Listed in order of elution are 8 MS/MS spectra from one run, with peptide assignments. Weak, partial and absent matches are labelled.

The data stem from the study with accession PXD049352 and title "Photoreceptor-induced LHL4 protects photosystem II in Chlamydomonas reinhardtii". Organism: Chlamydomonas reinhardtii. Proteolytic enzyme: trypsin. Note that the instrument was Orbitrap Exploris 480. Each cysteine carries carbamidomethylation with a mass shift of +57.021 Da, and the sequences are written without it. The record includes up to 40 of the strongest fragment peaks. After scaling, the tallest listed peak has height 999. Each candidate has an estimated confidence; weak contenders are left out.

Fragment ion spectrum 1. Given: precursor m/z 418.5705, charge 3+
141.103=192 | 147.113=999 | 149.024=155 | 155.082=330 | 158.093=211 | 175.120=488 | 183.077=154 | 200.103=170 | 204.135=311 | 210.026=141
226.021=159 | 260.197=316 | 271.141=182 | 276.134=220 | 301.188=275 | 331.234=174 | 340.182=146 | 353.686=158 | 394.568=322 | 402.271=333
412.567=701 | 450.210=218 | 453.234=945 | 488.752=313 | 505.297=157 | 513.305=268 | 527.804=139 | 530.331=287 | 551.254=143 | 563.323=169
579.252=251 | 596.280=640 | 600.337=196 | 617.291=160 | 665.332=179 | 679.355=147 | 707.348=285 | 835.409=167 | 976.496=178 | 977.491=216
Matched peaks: 147.113 [y1] | 183.077 [b2-NH3] | 200.103 [b2] | 260.197 [y2] | 271.141 [internal QAA] | 331.234 [y3] | 353.686 [b6-H2O++] | 402.271 [y4] | 412.567 [parent-H2O+++] | 450.210 [b4-NH3] | 453.234 [b8-H2O++] | 488.752 [b9-H2O++] | 513.305 [y5-NH3] | 527.804 [y9++] | 530.331 [y5] | 563.323 [y10++] | 579.252 [b5-NH3] | 596.280 [b5] | 707.348 [b6-NH3] | 835.409 [b7-NH3] | 976.496 [b9-H2O] | 977.491 [b9-NH3]
First choice: QAE(-h2o)REKQAAIK
Confidence in the match: likely, 75%
Other candidates: QAERE(-h2o)KQAAIK - unlikely, 15%

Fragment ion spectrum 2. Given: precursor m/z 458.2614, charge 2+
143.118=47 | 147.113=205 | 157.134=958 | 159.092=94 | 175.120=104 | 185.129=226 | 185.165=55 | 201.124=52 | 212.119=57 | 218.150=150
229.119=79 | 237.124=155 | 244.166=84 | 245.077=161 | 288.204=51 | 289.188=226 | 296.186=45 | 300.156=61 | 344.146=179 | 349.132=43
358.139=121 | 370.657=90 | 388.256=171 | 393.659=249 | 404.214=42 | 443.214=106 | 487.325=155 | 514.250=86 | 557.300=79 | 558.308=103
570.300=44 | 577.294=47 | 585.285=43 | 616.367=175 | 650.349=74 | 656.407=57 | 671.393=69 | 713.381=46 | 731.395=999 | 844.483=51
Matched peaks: 147.113 [y1] | 157.134 [a2] | 185.129 [b2] | 201.124 [y2-NH3] | 218.150 [y2] | 229.119 [internal LD] | 244.166 [y5++] | 245.077 [internal DE] | 289.188 [y3] | 300.156 [b3] | 344.146 [internal DEV] | 388.256 [y4] | 443.214 [internal DEVV] | 487.325 [y5] | 616.367 [y6] | 713.381 [y7-H2O] | 731.395 [y7] | 844.483 [y8]
First choice: ALDEVVAAK
Confidence in the match: confident, 99%
Other candidates: none
Chemical formula: C40H70N10O14

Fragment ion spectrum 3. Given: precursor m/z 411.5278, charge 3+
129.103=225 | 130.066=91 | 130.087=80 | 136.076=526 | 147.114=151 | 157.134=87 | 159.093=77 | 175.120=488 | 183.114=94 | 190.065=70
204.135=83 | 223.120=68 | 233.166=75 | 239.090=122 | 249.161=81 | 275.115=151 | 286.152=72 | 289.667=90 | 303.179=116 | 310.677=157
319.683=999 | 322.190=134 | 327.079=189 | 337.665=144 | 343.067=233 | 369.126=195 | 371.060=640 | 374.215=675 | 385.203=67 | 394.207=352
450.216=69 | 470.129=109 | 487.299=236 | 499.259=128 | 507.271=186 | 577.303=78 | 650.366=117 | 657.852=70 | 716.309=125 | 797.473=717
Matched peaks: 136.076 [imm Y] | 175.120 [y1] | 190.065 [a2] | 286.152 [y2-NH3] | 303.179 [y2] | 343.067 [a3] | 371.060 [b3] | 374.215 [y3] | 470.129 [b4] | 487.299 [y4] | 499.259 [y8-H2O++] | 650.366 [y5]
First choice: GCEVLYIAQR plus an aluminium ion in place of three protons (+23.958 Da), site not determined
Confidence in the match: probable, 90%
Other candidates: none

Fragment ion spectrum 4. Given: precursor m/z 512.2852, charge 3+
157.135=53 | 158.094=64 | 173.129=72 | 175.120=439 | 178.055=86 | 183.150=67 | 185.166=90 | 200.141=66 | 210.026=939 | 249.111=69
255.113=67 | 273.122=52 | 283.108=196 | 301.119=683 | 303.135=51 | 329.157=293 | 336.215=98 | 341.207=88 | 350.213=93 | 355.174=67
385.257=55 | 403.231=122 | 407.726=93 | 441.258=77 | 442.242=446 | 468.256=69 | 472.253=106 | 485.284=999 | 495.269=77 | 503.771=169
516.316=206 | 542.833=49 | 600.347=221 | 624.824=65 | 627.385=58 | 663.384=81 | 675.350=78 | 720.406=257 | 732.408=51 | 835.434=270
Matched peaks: 158.094 [y1-NH3] | 175.120 [y1] | 273.122 [y2-NH3] | 341.207 [b6-H2O++] | 350.213 [b6++] | 403.231 [y3] | 407.726 [b7++] | 472.253 [b4] | 516.316 [y4] | 600.347 [b5] | 663.384 [y5] | 720.406 [y6] | 835.434 [y7]
First choice: VRTDKVDGFLLDR at M+1
Confidence in the match: confident, 99%
Other candidates: none
Chemical formula: C67H112N20O21

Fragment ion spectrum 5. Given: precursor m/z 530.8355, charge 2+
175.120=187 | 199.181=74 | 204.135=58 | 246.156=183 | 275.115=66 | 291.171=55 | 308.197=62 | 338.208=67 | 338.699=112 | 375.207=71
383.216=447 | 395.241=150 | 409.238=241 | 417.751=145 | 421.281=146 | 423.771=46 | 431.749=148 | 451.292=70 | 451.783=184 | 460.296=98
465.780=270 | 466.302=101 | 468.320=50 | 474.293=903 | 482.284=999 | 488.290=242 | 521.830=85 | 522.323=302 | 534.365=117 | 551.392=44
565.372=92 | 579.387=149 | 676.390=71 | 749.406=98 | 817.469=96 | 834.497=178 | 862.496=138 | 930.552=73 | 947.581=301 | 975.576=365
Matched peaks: 175.120 [y1] | 199.181 [a2] | 246.156 [y2] | 338.208 [b3] | 383.216 [y3] | 409.238 [y7-NH3++] | 417.751 [y7++] | 451.292 [b4] | 465.780 [y8-NH3++] | 466.302 [internal IE(-h2o)LK] | 474.293 [y8++] | 482.284 [y4] | 521.830 [parent-H2O++] | 522.323 [parent-NH3++] | 551.392 [a5] | 579.387 [b5] | 817.469 [y7-NH3] | 834.497 [y7] | 930.552 [y8-NH3] | 947.581 [y8]
First choice: LIE(-h2o)LKVHAR
Confidence in the match: likely, 65%
Other candidates: LE(-h2o)ILKVHAR - unlikely, 10%

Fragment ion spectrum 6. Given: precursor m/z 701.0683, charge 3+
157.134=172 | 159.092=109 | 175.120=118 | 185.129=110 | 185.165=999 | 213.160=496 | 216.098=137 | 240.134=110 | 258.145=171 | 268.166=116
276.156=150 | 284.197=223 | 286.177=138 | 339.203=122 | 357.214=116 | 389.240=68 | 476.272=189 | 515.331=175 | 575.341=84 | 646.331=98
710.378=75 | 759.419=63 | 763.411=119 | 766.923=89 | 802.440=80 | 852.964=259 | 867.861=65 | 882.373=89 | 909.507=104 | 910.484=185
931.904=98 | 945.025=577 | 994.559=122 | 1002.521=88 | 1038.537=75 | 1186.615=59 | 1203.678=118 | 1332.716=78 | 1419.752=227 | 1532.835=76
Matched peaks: 157.134 [internal AI-CO] | 185.129 [internal AI] | 185.165 [a2] | 213.160 [b2] | 258.145 [y2-H2O] | 268.166 [internal AIT-H2O] | 276.156 [y2] | 284.197 [b3] | 286.177 [internal AIT] | 357.214 [internal AITA] | 389.240 [y3] | 476.272 [y4] | 575.341 [y5] | 710.378 [y13++] | 766.923 [y14++] | 802.440 [y15++] | 852.964 [y16++] | 909.507 [y17++] | 945.025 [y18++] | 994.559 [y19++] | 1203.678 [y11] | 1332.716 [y12] | 1419.752 [y13] | 1532.835 [y14]
First choice: IVAITALSEKKGGFE(-h2o)VSIEK
Confidence in the match: likely, 70%
Other candidates: IVAITALSE(-h2o)KKGGFEVSIEK - unlikely, 10%

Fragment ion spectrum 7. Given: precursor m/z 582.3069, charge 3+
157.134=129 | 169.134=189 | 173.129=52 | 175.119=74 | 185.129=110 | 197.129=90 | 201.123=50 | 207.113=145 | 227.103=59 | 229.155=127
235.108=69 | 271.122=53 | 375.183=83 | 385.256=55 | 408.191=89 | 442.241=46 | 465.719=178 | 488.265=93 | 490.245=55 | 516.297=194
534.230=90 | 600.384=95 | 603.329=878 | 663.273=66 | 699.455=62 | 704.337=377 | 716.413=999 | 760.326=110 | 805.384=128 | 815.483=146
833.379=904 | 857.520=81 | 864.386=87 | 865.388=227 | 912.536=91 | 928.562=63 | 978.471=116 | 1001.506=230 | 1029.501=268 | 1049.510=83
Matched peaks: 169.134 [internal PV-CO] | 173.129 [internal LS-CO] | 197.129 [internal PV] | 201.123 [internal LS] | 227.103 [internal EP] | 229.155 [y2] | 375.183 [internal SMR] | 385.256 [y3] | 408.191 [b7-H2O++] | 442.241 [b4] | 465.719 [b8++] | 488.265 [internal LSMR] | 516.297 [y4] | 534.230 [internal DRFD] | 603.329 [y5] | 704.337 [b6] | 716.413 [y6] | 805.384 [a7] | 815.483 [y7] | 833.379 [b7] | 912.536 [y8] | 1001.506 [a9] | 1029.501 [b9]
First choice: GIDRFDEPVLSMRPL
Confidence in the match: confident, 99%
Other candidates: none
Chemical formula: C77H125N21O23S

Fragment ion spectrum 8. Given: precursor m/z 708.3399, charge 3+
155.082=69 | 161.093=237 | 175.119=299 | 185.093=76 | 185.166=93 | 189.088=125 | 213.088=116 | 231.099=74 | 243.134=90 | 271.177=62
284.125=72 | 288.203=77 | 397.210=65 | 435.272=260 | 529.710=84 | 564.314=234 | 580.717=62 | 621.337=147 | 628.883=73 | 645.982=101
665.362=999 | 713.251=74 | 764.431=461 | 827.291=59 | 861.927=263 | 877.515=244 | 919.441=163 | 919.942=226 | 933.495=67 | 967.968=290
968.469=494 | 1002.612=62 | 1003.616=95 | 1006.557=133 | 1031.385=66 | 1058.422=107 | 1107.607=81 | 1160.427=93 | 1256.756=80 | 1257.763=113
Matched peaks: no ion series assigned
First choice: no confident match